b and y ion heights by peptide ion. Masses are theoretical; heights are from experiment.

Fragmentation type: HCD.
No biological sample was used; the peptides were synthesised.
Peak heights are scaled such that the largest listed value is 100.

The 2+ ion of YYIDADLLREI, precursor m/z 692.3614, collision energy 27
132.102 4 y1
327.134 70 b2
417.246 17 y3
440.218 4 b3
529.298 10 y9^2+
530.330 14 y4
555.245 6 b4
626.814 11 b10^2+
643.414 12 y5
741.309 6 b6
758.441 21 y6
829.478 29 y7
854.393 4 b7
944.505 89 y8
1057.589 100 y9
1123.578 7 b9
1220.652 9 y10

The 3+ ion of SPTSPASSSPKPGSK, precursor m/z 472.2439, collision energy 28
147.113 4 y1
185.092 23 b2
307.187 3 y6^2+
373.172 5 b4
388.219 10 y4
521.780 100 y11^2+
565.296 36 y12^2+
613.367 12 y6
615.820 47 y13^2+
664.346 5 y14^2+
787.431 4 y8
874.463 7 y9
945.500 5 y10

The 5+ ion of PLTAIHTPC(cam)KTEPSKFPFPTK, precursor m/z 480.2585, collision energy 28
147.113 17 y1
173.110 4 y3^2+
211.144 31 b2
248.160 11 y2
295.171 61 y5^2+
312.192 6 b3
317.190 35 b6^2+
345.213 100 y3
350.199 6 y9^3+
367.713 34 b7^2+
368.705 20 y6^2+
383.229 20 b4
407.553 2 b11^3+
432.753 3 y7^2+
450.568 14 b12^3+
492.282 24 y4
496.313 11 b5
511.929 4 b14^3+
524.795 66 y9^2+
554.628 17 b15^3+
555.289 56 y14^3+
560.303 7 b10^2+
588.971 19 y15^3+
589.334 94 y5
603.650 10 b16^3+
633.372 4 b6
634.657 12 y16^3+
639.840 7 y11^2+
672.352 4 y17^3+
675.348 6 b12^2+
685.024 3 b18^3+
696.031 9 y18^3+
703.888 2 y12^2+
717.375 7 b19^3+
729.714 10 y19^3+
734.420 3 b7
736.403 15 y6
783.903 4 y13^2+
831.438 2 b15^2+
832.429 6 y14^2+
882.953 3 y15^2+
951.530 3 y8
1048.583 2 y9
1177.625 2 y10

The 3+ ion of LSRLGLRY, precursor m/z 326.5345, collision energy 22
179.116 1 b3^2+
182.081 1 y1
201.123 1 b2
226.137 1 y3^2+
235.658 1 b4^2+
254.648 1 y4^2+
311.190 1 y5^2+
338.182 1 y2
357.224 1 b3
389.240 3 y6^2+
398.761 1 b7^2+
432.756 100 y7^2+
451.266 1 y3
508.288 1 y4
527.330 1 b5
621.372 1 y5

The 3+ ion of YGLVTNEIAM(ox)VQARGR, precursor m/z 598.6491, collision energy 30
175.119 1 y1
221.092 22 b2
232.140 1 y2
334.176 24 b3
417.224 1 y7^2+
433.245 2 b4
452.743 5 y8^2+
509.285 8 y9^2+
534.292 1 b5
573.806 8 y10^2+
630.828 24 y11^2+
681.351 100 y12^2+
730.886 55 y13^2+
787.428 12 y14^2+
815.938 35 y15^2+

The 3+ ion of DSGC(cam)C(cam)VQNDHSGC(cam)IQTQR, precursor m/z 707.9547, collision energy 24
175.119 9 y1
203.066 12 b2
420.118 15 b4
601.273 9 y10^2+
658.294 29 y11^2+
722.323 47 y12^2+
771.858 50 y13^2+
851.873 100 y14^2+
931.888 16 y15^2+
949.452 10 y8
960.399 46 y16^2+

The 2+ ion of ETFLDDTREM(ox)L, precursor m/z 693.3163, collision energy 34
132.102 5 y1
231.098 25 b2
279.137 4 y2
378.166 12 b3
408.180 2 y3
504.737 1 y8^2+
564.281 8 y4
665.329 53 y5
780.356 34 y6
895.383 100 y7
978.453 4 b8
1008.467 48 y8
1107.495 1 b9
1155.535 19 y9

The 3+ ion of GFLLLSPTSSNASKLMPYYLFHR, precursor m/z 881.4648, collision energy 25
175.119 2 y1
205.097 10 b2
312.178 1 y2
318.181 53 b3
431.265 37 b4
459.246 1 y3
498.259 8 y7^2+
544.349 18 b5
563.779 1 y8^2+
572.330 2 y4
631.381 15 b6
727.884 1 y11^2+
735.394 2 y5
758.922 3 b15^2+
820.424 1 y13^2+
824.442 2 b16^2+
863.940 3 y14^2+
898.457 1 y6
907.456 2 y15^2+
957.980 2 y16^2+
995.510 22 y7
1006.507 80 y17^2+
1050.023 100 y18^2+
1106.565 59 y19^2+
1126.550 4 y8
1163.107 19 y20^2+
1188.626 1 b12
1219.649 3 y21^2+
1239.634 2 y9
1275.658 1 b13
1367.729 1 y10
1647.877 1 b16